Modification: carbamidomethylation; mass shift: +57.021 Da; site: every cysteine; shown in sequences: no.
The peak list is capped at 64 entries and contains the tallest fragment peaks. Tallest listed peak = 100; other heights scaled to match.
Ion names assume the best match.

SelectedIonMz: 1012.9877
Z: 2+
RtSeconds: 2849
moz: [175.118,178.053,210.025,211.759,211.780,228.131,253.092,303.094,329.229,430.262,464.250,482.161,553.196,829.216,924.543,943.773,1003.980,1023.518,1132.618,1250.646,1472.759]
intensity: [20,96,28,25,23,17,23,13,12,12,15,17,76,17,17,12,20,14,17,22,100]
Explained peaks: [(175.12, "y1"), (253.09, "b2"), (482.16, "b4"), (553.20, "b5"), (1003.98, "precursor-H2O++"), (1132.62, "y12"), (1472.76, "y16")]
Top hit: HDDNAPAGDLSSATATAAIAR 90%
Molecular formula: C82H133N27O33
Matched intensity: 46%
Bond coverage: 5 of 20
Precursor neutral mass: 2023.961 Da

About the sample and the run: Sample conditions: organism: human gut metagenome; material: feces; clinical group: healthy; extract: protein fraction from sequential DNA/RNA/protein extraction, in-gel tryptic digest. Cleaved with trypsin. The spectra were recorded on Q Exactive HF.